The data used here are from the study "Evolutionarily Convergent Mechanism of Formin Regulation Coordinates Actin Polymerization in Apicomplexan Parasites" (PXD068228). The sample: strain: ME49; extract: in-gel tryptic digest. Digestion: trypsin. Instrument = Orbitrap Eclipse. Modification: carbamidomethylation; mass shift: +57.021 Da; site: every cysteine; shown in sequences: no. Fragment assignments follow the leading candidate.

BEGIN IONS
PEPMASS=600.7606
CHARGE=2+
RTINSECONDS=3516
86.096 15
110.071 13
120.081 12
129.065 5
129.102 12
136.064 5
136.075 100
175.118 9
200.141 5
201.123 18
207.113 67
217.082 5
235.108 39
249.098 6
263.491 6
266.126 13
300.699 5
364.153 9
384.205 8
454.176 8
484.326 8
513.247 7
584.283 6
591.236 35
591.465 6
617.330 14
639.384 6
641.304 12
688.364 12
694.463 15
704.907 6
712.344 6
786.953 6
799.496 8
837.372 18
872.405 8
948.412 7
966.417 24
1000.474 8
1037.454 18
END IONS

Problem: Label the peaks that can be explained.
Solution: 110.071 is H immonium; 120.081 is F immonium; 136.075 is Y immonium; 207.113 is a2; 235.108 is b2; 266.126 is int HQ; 364.153 is b3; 384.205 is int FVH; 454.176 is y3; 513.247 is int EFVH; 591.236 is y4; 837.372 is y6; 948.412 is y7-H2O; 966.417 is y7; 1037.454 is y8

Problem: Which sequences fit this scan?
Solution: YAEFVHQCF [firm, 99%]

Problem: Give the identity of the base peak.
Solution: The signal at m/z 136.075 is annotated Y immonium: the immonium ion of tyrosine.

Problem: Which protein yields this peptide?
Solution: Calmodulin (TGME49_305050, A0A125YT26), residues 125 to 133.

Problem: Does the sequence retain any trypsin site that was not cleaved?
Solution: No missed sites.

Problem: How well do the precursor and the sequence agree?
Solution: The calculated m/z is 600.7608, so the error is -0.3 ppm.